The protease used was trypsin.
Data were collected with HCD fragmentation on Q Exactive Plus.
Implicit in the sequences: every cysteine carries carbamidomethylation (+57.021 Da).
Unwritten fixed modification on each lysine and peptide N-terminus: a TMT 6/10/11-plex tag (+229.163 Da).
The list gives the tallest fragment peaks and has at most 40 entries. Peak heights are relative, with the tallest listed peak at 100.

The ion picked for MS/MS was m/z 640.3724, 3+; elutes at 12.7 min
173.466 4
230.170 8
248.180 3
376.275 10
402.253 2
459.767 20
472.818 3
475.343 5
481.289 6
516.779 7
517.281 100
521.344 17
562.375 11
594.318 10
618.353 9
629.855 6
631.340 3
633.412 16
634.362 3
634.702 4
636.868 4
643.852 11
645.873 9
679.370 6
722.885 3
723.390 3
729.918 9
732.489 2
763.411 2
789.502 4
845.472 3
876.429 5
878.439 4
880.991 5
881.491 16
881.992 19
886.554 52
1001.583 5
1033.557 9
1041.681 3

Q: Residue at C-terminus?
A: Residue: lysine (K).

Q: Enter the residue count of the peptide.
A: Residues: 12.

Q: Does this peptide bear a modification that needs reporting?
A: Negative.

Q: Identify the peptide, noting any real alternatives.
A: SKEDDPGVASVK
Estimated probability: 99%

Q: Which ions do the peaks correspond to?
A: cleaved tag 230.170, y1 376.275, b3(2+) 402.253, b4(2+) 459.767, y2 475.343, b5(2+) 517.281, y3 562.375, b7(2+) 594.318, y4 633.412, parent-17(3+) 634.702, b8(2+) 643.852, b9(2+) 679.370, b10(2+) 722.885, b10(2+) 13C 723.390, b11-18(2+) 763.411, y6 789.502, y7 886.554, y8 1001.583, b5 1033.557

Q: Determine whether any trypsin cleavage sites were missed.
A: The enzyme failed to cut after K2, giving a count of 1.

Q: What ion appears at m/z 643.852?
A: Assignment for m/z 643.852: b8(2+), i.e. the first 8 residues (SKEDDPGV), charge 2+.

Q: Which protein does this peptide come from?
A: Transaldolase (CTHT_0013420, G0S1F6, Chaetomium thermophilum), residues 193 to 204.

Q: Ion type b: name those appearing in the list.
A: b3, b4, b5, b7, b8, b9 and b10.